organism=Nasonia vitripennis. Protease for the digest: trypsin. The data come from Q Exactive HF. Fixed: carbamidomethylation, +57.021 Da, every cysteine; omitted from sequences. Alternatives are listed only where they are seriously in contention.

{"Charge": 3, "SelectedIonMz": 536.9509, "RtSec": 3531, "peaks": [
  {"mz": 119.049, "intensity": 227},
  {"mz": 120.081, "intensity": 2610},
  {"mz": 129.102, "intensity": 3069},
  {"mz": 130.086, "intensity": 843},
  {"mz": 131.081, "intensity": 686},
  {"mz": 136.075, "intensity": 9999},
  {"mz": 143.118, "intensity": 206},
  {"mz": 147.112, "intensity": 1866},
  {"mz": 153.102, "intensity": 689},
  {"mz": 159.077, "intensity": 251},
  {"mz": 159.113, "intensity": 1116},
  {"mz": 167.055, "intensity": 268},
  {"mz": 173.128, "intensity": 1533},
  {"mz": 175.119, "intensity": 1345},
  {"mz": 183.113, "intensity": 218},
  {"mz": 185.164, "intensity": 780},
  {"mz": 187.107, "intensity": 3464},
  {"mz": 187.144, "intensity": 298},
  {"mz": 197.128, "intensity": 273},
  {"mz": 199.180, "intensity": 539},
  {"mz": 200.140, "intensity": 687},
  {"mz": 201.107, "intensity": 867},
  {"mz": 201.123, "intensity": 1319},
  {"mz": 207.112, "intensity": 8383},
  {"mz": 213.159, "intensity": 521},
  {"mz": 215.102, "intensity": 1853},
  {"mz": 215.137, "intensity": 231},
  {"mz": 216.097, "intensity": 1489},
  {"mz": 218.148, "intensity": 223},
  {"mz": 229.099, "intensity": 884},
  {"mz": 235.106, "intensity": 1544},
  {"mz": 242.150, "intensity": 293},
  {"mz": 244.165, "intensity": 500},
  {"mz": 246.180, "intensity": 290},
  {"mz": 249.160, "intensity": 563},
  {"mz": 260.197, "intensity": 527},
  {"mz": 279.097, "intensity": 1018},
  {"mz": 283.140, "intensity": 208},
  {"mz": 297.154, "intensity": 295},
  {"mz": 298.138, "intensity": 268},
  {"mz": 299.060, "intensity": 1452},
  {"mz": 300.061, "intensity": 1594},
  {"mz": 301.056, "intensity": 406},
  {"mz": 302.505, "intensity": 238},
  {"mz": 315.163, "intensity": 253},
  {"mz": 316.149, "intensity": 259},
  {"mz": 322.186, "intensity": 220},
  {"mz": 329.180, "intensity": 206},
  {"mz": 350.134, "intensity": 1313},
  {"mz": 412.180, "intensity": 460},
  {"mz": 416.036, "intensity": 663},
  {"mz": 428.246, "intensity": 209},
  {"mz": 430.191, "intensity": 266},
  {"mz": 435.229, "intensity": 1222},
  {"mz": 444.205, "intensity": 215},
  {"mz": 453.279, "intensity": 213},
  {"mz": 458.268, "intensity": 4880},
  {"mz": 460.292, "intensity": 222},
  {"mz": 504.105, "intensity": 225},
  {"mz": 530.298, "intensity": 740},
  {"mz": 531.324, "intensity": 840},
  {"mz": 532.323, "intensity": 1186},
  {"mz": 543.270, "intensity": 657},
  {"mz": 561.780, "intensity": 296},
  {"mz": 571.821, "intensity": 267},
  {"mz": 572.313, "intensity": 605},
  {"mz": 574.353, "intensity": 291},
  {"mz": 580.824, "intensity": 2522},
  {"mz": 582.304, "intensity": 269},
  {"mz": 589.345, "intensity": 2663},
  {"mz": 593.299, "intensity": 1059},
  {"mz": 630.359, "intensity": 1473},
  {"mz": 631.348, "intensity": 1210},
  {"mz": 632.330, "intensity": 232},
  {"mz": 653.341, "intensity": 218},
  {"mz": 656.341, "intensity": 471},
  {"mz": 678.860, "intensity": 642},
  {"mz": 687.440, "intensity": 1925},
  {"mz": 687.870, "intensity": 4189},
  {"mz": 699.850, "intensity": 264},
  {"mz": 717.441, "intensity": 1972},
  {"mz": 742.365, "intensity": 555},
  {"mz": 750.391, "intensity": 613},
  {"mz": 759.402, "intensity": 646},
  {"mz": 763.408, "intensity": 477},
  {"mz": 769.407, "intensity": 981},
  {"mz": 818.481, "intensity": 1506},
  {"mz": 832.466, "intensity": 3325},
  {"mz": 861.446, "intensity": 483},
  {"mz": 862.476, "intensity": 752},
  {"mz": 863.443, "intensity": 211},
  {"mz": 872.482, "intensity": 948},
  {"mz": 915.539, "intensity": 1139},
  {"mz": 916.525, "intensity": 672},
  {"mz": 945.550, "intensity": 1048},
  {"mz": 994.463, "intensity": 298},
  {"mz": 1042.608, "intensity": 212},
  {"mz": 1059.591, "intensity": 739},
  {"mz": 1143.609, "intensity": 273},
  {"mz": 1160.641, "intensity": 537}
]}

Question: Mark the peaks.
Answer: [(175.119, "y1"), (322.186, "y2"), (532.323, "y4"), (589.345, "y5"), (717.441, "y6"), (832.466, "y7"), (945.550, "y8"), (1059.591, "y9"), (530.298, "y9^2"), (1160.641, "y10"), (580.824, "y10^2"), (630.359, "y11^2"), (687.870, "y12^2"), (769.407, "y13^2"), (235.106, "b2"), (350.134, "b3"), (572.313, "y5-NH3"), (1143.609, "y10-NH3"), (571.821, "y10-H2O^2"), (678.860, "y12-H2O^2"), (207.112, "a2"), (173.128, "int(VT-CO)"), (183.113, "int(VT-H2O)"), (187.107, "int(DV-CO)"), (201.123, "int(VT)"), (215.102, "int(DV)"), (216.097, "int(TN)"), (279.097, "int(YD)"), (297.154, "int(VTN-H2O)"), (298.138, "int(DVT-H2O)"), (315.163, "int(VTN)"), (316.149, "int(DVT)"), (329.180, "int(TNI)"), (430.191, "int(DVTN)"), (444.205, "int(TNID)"), (120.081, "immonium F"), (136.075, "immonium Y")]

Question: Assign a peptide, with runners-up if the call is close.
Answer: AYDVTNIDKGPIFR
Estimated confidence: 99%

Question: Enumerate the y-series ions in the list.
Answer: y1, y2, y4, y5, y6, y7, y8, y9, y10, y11, y12 and y13.

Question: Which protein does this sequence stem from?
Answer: Tripeptidyl-peptidase 2 (100122357, A0A7M7IQV3), residues 623 to 636.

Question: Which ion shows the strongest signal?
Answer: Identity of m/z 136.075: immonium Y - the immonium ion of tyrosine.

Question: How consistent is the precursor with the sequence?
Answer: The calculated m/z equals 536.9509; accordingly, the error equals +0.1 ppm.